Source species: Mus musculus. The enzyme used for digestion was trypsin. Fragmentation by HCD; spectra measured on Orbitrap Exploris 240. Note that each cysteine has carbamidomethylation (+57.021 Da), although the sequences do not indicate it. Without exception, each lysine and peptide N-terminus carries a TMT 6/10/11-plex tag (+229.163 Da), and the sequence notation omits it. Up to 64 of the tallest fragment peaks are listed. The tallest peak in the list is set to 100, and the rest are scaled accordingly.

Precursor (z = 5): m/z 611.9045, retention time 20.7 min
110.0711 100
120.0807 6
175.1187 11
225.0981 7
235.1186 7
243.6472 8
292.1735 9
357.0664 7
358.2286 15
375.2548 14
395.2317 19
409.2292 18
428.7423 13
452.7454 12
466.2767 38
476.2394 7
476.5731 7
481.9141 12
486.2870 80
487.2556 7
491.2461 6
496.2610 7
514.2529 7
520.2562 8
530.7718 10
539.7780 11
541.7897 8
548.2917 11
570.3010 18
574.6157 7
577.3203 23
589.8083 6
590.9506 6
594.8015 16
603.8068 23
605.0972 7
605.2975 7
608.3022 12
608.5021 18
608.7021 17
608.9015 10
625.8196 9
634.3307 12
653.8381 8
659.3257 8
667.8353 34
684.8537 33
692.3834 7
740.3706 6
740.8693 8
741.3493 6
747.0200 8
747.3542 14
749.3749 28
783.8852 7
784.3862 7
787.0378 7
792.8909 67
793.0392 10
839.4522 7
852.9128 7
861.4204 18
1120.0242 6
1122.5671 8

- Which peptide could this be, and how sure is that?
  QQPPHSSSQQHSETQGPEFSRPPPR - 99%

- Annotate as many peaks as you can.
  110.0711 = Imm-H | 120.0807 = Imm-F | 175.1187 = y1+ | 225.0981 = internal HS | 235.1186 = internal PH | 358.2286 = b1+ | 409.2292 = b5++ | 428.7423 = y7++ | 452.7454 = b6++ | 466.2767 = y4+ | 486.2870 = b2+ | 487.2556 = b7-H2O++ | 491.2461 = b11+++ | 496.2610 = b7++ | 520.2562 = b12+++ | 530.7718 = b8-H2O++ | 539.7780 = b8++ | 541.7897 = y9++ | 570.3010 = y10++ | 574.6157 = y15+++ | 594.8015 = b9-H2O++ | 603.8068 = b9++ | 608.3022 = prec-H2O^5 | 608.5021 = prec-NH3^5 | 608.7021 = prec-NH3^5 isotope | 608.9015 = prec-NH3^5 2nd isotope | 625.8196 = y11-NH3++ | 634.3307 = y11++ | 659.3257 = b10-NH3++ | 667.8353 = b10++ | 684.8537 = y12++ | 692.3834 = y6-NH3+ | 740.3706 = y13-H2O++ | 740.8693 = y13-H2O++ isotope | 747.0200 = y20+++ | 747.3542 = y20+++ isotope | 749.3749 = y13++ | 783.8852 = y14-H2O++ | 784.3862 = y14-H2O++ isotope | 792.8909 = y14++ | 839.4522 = y7-NH3+ | 852.9128 = y15-NH3++ | 861.4204 = y15++ | 1120.0242 = y20++ | 1122.5671 = y10-NH3+

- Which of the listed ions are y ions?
  y1, y4, y7, y9, y10, y11, y12, y13, y14, y15 and y20.

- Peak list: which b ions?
  b1, b2, b5, b6, b7, b8, b9, b10, b11 and b12.